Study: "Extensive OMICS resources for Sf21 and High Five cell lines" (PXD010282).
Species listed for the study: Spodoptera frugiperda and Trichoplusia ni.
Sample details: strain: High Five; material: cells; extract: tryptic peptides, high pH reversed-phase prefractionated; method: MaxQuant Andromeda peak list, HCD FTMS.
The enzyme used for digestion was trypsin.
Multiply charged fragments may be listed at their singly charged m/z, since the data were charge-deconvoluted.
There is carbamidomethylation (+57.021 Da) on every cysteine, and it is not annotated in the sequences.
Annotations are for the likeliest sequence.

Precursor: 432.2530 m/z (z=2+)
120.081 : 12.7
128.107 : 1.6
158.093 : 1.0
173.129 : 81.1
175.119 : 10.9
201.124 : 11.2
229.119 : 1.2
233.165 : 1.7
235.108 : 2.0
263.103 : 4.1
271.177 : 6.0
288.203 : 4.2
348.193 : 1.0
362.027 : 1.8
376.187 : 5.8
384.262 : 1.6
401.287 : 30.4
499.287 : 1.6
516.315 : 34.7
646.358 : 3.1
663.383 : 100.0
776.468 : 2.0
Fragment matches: 175.119 -> y(1), 288.203 -> y(2), 401.287 -> y(3), 516.315 -> y(4), 663.383 -> y(5), 776.468 -> y(6), 201.124 -> b(2), 348.193 -> b(3), 158.093 -> y(1)-NH3, 271.177 -> y(2)-NH3, 384.262 -> y(3)-NH3, 499.287 -> y(4)-NH3, 646.358 -> y(5)-NH3, 173.129 -> a(2), 229.119 -> internal DI, 235.108 -> internal FD-CO, 263.103 -> internal FD, 376.187 -> internal LFD, 120.081 -> immonium F
Candidate sequences: {"SLFDIIR": 0.99}
Neutral mass: 862.491 Da